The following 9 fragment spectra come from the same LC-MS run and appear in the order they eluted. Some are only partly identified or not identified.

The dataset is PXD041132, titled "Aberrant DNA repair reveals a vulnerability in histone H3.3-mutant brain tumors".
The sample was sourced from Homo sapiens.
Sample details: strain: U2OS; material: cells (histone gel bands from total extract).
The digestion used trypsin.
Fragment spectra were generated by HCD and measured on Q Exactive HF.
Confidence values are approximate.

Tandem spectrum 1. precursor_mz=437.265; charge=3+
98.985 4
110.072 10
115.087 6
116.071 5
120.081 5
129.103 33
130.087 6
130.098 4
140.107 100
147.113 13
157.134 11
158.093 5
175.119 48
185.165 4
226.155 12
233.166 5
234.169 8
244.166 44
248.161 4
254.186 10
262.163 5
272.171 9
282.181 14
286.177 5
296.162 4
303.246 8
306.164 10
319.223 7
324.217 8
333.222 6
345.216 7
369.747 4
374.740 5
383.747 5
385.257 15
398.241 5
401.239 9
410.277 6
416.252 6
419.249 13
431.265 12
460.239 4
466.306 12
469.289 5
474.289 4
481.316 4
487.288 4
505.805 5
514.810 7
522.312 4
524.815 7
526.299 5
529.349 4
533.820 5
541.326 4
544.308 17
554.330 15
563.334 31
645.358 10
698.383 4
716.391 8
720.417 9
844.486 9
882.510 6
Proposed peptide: K[+56.0262]PK[+56.0262]KATGAATPK
Match probability: 65%
Alternative assignments: K[+56.0262]PKK[+56.0262]ATGAATPK [15%]; [+56.0262]-KPK[+56.0262]KATGAATPK [5%]
Taxon: Homo sapiens
Fragment assignments (best match): 129.10 [y1-H2O]; 130.09 [y1-NH3]; 147.11 [y1]; 157.13 [a1]; 226.16 [y2-H2O]; 244.17 [y2]; 254.19 [a2]; 282.18 [b2]; 324.22 [b5-H2O²⁺]; 333.22 [b5²⁺]; 345.22 [y3]; 374.74 [b6-H2O²⁺]; 383.75 [b6²⁺]; 398.24 [y4-H2O]; 410.28 [internal PK[+56.0262]K]; 416.25 [y4]; 431.27 [parent-H2O³⁺]; 466.31 [b3]; 474.29 [b9-H2O²⁺]; 481.32 [internal PK[+56.0262]KA]; 487.29 [y5]; 505.81 [y10-H2O²⁺]; 514.81 [y10²⁺]; 524.82 [b10-H2O²⁺]; 526.30 [y6-H2O]; 533.82 [b10²⁺]; 544.31 [y6]; 554.33 [y11-H2O²⁺]; 563.33 [y11²⁺]; 645.36 [y7]; 698.38 [y8-H2O]; 716.39 [y8]; 844.49 [y9]

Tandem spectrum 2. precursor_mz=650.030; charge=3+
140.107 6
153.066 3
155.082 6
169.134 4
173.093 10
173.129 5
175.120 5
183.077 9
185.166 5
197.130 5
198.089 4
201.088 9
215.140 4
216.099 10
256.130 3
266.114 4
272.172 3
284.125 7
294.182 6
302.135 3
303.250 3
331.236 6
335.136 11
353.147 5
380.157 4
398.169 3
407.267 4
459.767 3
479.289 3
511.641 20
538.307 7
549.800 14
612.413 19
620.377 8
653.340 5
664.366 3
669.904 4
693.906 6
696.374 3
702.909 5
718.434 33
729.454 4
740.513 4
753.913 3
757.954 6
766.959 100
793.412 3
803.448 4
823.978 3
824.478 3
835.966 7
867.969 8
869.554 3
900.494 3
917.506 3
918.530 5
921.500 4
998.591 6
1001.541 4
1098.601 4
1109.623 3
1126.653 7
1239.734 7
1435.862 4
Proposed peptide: EATNPPVIQEEKPK[+56.0262]K[+56.0262]K
Match probability: 85%
Alternative assignments: something else [15%]
Modified residues: propionylation on K14 and propionylation on K15
Calculated monoisotopic mass: 1947.0677 Da
Bonds covered: 12 of 15
Taxon: Homo sapiens
Fragment assignments: 169.13 [internal PV-CO]; 173.09 [a2]; 183.08 [b2-H2O]; 197.13 [internal PV]; 198.09 [internal TN-H2O]; 201.09 [b2]; 216.10 [internal TN]; 284.13 [b3-H2O]; 294.18 [internal PPV]; 302.14 [b3]; 331.24 [y2]; 398.17 [b4-H2O]; 407.27 [internal PPVI]; 612.41 [y4]; 620.38 [y9²⁺]; 664.37 [internal PPVIQE]; 669.90 [y10²⁺]; 718.43 [y11²⁺]; 740.51 [y5]; 757.95 [y12-H2O²⁺]; 766.96 [y12²⁺]; 823.98 [y13²⁺]; 824.48 [y13²⁺ 13C]; 869.55 [y6]; 998.59 [y7]; 1109.62 [y8-NH3]; 1126.65 [y8]; 1239.73 [y9]; 1435.86 [y11]

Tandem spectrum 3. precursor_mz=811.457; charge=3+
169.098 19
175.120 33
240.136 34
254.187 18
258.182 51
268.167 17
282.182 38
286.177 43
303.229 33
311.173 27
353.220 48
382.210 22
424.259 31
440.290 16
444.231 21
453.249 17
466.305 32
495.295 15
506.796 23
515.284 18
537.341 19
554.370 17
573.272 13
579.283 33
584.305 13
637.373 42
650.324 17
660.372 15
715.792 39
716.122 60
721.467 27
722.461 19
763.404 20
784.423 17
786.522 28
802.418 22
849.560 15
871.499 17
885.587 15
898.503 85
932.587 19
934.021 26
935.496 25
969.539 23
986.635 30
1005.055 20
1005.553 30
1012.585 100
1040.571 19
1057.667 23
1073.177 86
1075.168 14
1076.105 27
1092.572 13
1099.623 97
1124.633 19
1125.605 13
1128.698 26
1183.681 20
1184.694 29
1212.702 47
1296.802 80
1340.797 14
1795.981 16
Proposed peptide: K[+56.0262]PAAAAAPGTAEKLSPK[+56.0262]AATLAER
Match probability: 90%
Alternative assignments: nothing close
Modified residues: propionylation on K1 and propionylation on K17
Calculated monoisotopic mass: 2431.3435 Da
Bonds covered: 13 of 23
Taxon: Homo sapiens
Fragment assignments: 169.10 [internal PA]; 175.12 [y1]; 240.14 [internal PAA]; 254.19 [a2]; 268.17 [internal ATL-H2O]; 282.18 [b2]; 286.18 [internal ATL]; 311.17 [internal PAAA]; 353.22 [b3]; 382.21 [internal PAAAA]; 424.26 [b4]; 453.25 [internal PAAAAA]; 495.30 [b5]; 506.80 [y9²⁺]; 584.31 [internal PGTAEK]; 637.37 [b7]; 660.37 [y6]; 898.50 [y17²⁺]; 934.02 [y18²⁺]; 969.54 [y19²⁺]; 1005.06 [y20²⁺]; 1005.55 [y20²⁺ 13C]; 1012.59 [y9]; 1040.57 [y21²⁺]; 1076.11 [y22²⁺]; 1092.57 [b12]; 1099.62 [y10]; 1124.63 [y23²⁺]; 1212.70 [y11]; 1340.80 [y12]; 1795.98 [y17]

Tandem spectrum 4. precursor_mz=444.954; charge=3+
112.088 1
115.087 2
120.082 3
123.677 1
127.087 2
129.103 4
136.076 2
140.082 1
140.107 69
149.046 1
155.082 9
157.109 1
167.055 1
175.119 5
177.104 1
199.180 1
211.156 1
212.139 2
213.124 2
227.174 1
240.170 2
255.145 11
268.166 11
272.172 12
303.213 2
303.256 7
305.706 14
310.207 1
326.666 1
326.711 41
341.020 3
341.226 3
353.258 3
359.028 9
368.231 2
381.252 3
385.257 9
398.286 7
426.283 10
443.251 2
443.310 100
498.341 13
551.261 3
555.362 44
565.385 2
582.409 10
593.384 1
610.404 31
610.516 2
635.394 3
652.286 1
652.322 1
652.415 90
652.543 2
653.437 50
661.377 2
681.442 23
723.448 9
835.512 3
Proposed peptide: RVGLK[+56.0262]APGIIPR
Match probability: 90%
Alternative assignments: nothing close
Modified residues: propionylation on K5
Calculated monoisotopic mass: 1331.8401 Da
Bonds covered: 8 of 11
Taxon: Homo sapiens
Fragment assignments: 112.09 [imm. R-NH3]; 127.09 [internal PG-CO]; 155.08 [internal PG]; 157.11 [y1-H2O]; 175.12 [y1]; 199.18 [internal II-CO]; 227.17 [internal II]; 255.15 [y2-NH3]; 268.17 [internal PGI]; 272.17 [y2]; 305.71 [b5²⁺]; 326.71 [y6²⁺]; 341.23 [b6²⁺]; 368.23 [y3-NH3]; 381.25 [internal PGII]; 385.26 [y3]; 398.29 [a4]; 426.28 [b4]; 498.34 [y4]; 555.36 [y5]; 582.41 [a5]; 593.38 [b5-NH3]; 610.40 [b5]; 635.39 [y6-NH3]; 652.42 [y6]; 681.44 [b6]; 723.45 [y7]; 835.51 [b8]

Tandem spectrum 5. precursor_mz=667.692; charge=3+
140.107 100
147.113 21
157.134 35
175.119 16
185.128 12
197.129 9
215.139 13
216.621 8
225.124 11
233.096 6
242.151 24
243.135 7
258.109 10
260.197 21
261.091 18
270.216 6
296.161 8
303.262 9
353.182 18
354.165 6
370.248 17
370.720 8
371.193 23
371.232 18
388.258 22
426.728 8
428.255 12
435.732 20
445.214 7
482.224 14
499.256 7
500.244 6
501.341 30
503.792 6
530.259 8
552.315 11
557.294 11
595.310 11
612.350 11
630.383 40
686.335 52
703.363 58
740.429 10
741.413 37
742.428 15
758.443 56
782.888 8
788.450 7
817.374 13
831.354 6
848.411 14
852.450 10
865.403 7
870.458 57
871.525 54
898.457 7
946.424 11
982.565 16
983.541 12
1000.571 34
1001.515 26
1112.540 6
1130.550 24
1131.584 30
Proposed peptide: ALKDEEK[+56.0262]MELQEIQLK
Match probability: 90%
Alternative assignments: nothing close
Modified residues: propionylation on K7
Calculated monoisotopic mass: 2000.0500 Da
Bonds covered: 13 of 15
Taxon: Homo sapiens
Fragment assignments: 147.11 [y1]; 157.13 [a2]; 185.13 [b2]; 215.14 [internal EL-CO]; 225.12 [internal EL-H2O]; 233.10 [internal ME-CO]; 242.15 [internal LQ]; 243.14 [internal EL]; 258.11 [internal QE]; 260.20 [y2]; 261.09 [internal ME]; 353.18 [internal ELQ-H2O]; 370.25 [y3-H2O]; 370.72 [y6-H2O²⁺]; 371.19 [internal ELQ]; 371.23 [y3-NH3]; 388.26 [y3]; 426.73 [b7-H2O²⁺]; 428.26 [b4]; 435.73 [b7²⁺]; 445.21 [internal EK[+56.0262]M]; 499.26 [internal QEIQ]; 501.34 [y4]; 557.29 [b5]; 630.38 [y5]; 686.34 [b6]; 740.43 [y6-H2O]; 741.41 [y6-NH3]; 758.44 [y6]; 852.45 [b7-H2O]; 870.46 [b7]; 871.53 [y7]; 982.57 [y8-H2O]; 983.54 [y8-NH3]; 1000.57 [y8]; 1112.54 [b9-H2O]; 1130.55 [b9]

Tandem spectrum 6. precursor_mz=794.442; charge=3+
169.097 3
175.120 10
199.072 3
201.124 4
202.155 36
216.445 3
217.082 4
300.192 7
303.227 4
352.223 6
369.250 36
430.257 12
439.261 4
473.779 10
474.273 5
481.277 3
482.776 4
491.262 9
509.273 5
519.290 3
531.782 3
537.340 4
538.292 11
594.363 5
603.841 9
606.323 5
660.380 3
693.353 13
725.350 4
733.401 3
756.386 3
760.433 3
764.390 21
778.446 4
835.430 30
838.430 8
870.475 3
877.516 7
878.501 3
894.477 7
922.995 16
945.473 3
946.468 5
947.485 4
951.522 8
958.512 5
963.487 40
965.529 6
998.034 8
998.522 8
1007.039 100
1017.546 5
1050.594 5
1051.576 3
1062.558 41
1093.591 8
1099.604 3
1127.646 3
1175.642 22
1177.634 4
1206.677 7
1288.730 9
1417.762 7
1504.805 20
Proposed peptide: [+56.0262]-KK[+56.0262]PAGPSVSELIVQAASSSKER
Match probability: 55%
Alternative assignments: K[+56.0262]K[+56.0262]PAGPSVSELIVQAASSSKER [30%]
Taxon: Homo sapiens
Fragment assignments (best match): 169.10 [internal PA]; 175.12 [y1]; 199.07 [internal SE-H2O]; 217.08 [internal SE]; 352.22 [b2-NH3]; 369.25 [b2]; 430.26 [b8-H2O²⁺]; 439.26 [b8²⁺]; 482.78 [b9²⁺]; 509.27 [internal PAGPSV]; 519.29 [y4]; 531.78 [y10²⁺]; 537.34 [b4]; 538.29 [b10-H2O²⁺]; 594.36 [b5]; 603.84 [b11²⁺]; 606.32 [y5]; 660.38 [b12²⁺]; 693.35 [y6]; 760.43 [b7-H2O]; 764.39 [y7]; 778.45 [b7]; 835.43 [y8]; 877.52 [b8]; 894.48 [y17²⁺]; 923.00 [y18²⁺]; 945.47 [y9-H2O]; 946.47 [y9-NH3]; 958.51 [y19²⁺]; 963.49 [y9]; 998.03 [y20-H2O²⁺]; 998.52 [y20-NH3²⁺]; 1007.04 [y20²⁺]; 1062.56 [y10]; 1093.59 [b10]; 1175.64 [y11]; 1206.68 [b11]; 1288.73 [y12]; 1417.76 [y13]; 1504.81 [y14]

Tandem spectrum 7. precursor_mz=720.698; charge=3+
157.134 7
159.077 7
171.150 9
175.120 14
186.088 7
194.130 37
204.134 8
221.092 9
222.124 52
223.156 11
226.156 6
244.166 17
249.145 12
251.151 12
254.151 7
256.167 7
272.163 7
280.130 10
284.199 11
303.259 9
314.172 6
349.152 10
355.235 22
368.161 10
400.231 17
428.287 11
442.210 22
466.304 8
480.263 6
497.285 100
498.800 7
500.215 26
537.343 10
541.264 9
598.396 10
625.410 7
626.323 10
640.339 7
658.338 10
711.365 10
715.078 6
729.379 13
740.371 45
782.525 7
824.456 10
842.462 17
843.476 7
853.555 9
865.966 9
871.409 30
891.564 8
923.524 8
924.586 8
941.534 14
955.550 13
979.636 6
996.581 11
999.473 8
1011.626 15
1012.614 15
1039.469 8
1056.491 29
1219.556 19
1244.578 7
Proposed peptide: DATSK[+56.0262]VALVYGQMNEPPGAR
Match probability: 85%
Alternative assignments: something else [15%]
Modified residues: propionylation on K5
Calculated monoisotopic mass: 2159.0681 Da
Bonds covered: 12 of 19
Taxon: Homo sapiens
Fragment assignments: 159.08 [a2]; 175.12 [y1]; 186.09 [internal GQ]; 221.09 [internal YG]; 244.17 [internal SK[+56.0262]-CO]; 249.15 [y5²⁺]; 254.15 [internal SK[+56.0262]-H2O]; 272.16 [internal SK[+56.0262]]; 284.20 [internal K[+56.0262]V]; 349.15 [internal YGQ]; 355.24 [internal K[+56.0262]VA]; 400.23 [y4]; 497.29 [y5]; 541.26 [b5-H2O]; 626.32 [y6]; 658.34 [b6]; 711.37 [b7-H2O]; 729.38 [b7]; 740.37 [y7]; 824.46 [b8-H2O]; 842.46 [b8]; 871.41 [y8]; 923.52 [b9-H2O]; 941.53 [b9]; 999.47 [y9]; 1039.47 [y10-NH3]; 1056.49 [y10]; 1219.56 [y11]

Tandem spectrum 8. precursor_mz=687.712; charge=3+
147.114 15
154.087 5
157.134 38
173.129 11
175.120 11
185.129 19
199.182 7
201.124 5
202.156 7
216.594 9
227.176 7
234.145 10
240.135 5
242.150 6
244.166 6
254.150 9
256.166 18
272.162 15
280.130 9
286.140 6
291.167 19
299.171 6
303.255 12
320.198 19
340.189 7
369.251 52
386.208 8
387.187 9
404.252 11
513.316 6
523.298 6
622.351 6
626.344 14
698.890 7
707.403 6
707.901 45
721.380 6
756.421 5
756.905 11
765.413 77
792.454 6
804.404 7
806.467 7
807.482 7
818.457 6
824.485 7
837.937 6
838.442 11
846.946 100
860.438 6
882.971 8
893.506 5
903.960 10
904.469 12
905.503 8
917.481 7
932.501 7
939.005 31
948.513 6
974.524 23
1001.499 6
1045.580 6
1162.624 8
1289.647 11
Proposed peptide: LAK[+57.0215]YNQLLRIEEELGSK
Match probability: 35%
Alternative assignments: something else [65%]
Fragment assignments: 147.11 [y1]; 157.13 [a2]; 185.13 [b2]; 234.15 [y2]; 291.17 [y3]; 387.19 [y7-H2O²⁺]; 404.25 [y4]; 626.34 [y15³⁺]; 698.89 [y12-H2O²⁺]; 707.90 [y12²⁺]; 756.42 [b12-NH3²⁺]; 837.94 [y14-NH3²⁺]; 904.47 [y8]; 905.50 [b15-H2O²⁺]; 939.01 [y15²⁺]; 974.52 [y16²⁺]

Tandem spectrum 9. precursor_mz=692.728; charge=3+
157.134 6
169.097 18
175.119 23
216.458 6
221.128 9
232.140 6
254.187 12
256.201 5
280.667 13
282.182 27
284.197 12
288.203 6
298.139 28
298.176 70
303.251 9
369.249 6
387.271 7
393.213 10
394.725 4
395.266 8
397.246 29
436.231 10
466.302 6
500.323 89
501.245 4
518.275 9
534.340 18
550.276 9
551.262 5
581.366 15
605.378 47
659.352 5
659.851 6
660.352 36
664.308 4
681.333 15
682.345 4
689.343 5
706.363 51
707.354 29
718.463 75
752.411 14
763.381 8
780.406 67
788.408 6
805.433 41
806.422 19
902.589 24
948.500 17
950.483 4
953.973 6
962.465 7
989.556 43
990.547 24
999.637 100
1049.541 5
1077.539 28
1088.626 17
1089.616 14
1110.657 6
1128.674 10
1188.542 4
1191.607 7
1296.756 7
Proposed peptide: KAGNFYVPAEPK[+56.0262]LAFVIR
Match probability: 90%
Alternative assignments: nothing close
Modified residues: propionylation on K12
Calculated monoisotopic mass: 2075.1568 Da
Bonds covered: 12 of 17
Taxon: Homo sapiens
Fragment assignments: 169.10 [internal PA]; 175.12 [y1]; 254.19 [internal PK[+56.0262]-CO]; 282.18 [internal PK[+56.0262]]; 288.20 [y2]; 298.14 [internal PAE]; 369.25 [internal K[+56.0262]LA]; 387.27 [y3]; 395.27 [internal PK[+56.0262]L]; 466.30 [internal PK[+56.0262]LA]; 500.32 [y8²⁺]; 501.25 [b5-NH3]; 518.28 [b5]; 534.34 [y4]; 605.38 [y5]; 664.31 [b6-NH3]; 681.33 [b6]; 718.46 [y6]; 752.41 [a7]; 763.38 [b7-NH3]; 780.41 [b7]; 902.59 [y7]; 948.50 [b9]; 999.64 [y8]; 1049.54 [a10]; 1077.54 [b10]; 1128.67 [y9]